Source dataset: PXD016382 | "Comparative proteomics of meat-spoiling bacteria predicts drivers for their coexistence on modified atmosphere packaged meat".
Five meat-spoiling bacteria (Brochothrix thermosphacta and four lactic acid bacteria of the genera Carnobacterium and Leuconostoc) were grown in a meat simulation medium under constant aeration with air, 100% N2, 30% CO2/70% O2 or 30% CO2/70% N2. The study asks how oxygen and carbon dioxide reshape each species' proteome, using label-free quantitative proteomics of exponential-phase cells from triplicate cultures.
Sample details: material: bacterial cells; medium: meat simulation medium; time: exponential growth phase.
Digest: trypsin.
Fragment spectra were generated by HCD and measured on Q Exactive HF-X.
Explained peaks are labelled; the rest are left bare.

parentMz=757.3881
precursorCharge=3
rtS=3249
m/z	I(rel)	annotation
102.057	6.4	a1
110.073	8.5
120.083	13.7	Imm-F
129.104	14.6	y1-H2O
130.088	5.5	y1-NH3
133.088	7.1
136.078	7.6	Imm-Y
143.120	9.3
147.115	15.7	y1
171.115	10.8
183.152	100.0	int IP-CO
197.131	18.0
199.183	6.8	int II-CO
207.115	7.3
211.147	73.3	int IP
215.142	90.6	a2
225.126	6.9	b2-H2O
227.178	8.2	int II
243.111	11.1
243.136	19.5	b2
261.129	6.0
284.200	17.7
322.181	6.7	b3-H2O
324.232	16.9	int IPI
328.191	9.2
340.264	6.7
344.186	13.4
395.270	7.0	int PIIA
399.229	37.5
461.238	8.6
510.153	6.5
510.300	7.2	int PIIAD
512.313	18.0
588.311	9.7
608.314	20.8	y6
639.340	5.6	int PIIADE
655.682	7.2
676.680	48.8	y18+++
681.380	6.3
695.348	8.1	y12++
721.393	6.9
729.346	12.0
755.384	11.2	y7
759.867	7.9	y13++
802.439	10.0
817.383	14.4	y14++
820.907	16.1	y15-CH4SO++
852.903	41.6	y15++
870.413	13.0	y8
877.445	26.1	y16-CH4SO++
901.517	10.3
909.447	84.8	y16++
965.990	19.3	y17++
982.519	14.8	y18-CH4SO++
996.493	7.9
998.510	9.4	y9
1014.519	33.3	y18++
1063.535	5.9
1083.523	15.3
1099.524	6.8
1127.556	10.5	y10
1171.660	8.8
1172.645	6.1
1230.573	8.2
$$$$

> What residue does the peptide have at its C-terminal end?
Lysine, i.e. K.

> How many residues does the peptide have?
Length: 20 residues.

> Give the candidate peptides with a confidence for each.
#1 EIPIIADEYVEKDFGTGM(ox)VK, almost certain